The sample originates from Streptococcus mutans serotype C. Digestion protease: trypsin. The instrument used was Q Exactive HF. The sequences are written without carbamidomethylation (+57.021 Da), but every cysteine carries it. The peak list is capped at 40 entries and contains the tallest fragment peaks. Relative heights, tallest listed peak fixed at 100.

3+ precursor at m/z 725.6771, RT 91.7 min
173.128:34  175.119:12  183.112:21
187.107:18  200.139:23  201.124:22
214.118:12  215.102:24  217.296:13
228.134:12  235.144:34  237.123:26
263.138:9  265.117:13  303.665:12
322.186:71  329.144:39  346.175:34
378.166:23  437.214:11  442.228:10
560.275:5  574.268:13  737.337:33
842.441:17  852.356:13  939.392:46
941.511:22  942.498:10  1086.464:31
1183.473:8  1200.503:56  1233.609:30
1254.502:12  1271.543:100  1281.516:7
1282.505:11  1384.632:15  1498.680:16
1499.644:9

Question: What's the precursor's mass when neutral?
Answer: 2174.009 Da; that is (m/z − 1.00728) times 3.

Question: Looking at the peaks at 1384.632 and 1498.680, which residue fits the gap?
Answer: The gap is 114.048, which matches asparagine (N), residue mass 114.043.

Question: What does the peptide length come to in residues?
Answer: 18 residues in total.

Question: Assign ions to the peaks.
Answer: 175.119: y1 | 322.186: y2 | 437.214: y3 | 574.268: y4 | 737.337: y5 | 852.356: y6 | 939.392: y7 | 1086.464: y8 | 1200.503: y9 | 1271.543: y10 | 1384.632: y11 | 1498.680: y12 | 201.124: b2 | 1183.473: y9-NH3 | 1254.502: y10-NH3 | 183.112: b2-H2O | 346.175: b3-H2O | 560.275: b5-H2O | 173.128: a2 | 187.107: internal VD-CO | 200.139: internal NI-CO | 214.118: internal VN | 215.102: internal VD | 228.134: internal NI | 235.144: internal YV-CO | 237.123: internal TY-CO | 263.138: internal YV | 265.117: internal TY | 329.144: internal DVN | 378.166: internal YVD | 442.228: internal DVNI

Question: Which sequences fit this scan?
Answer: VTYVDVNIANFSDYHDFR - firm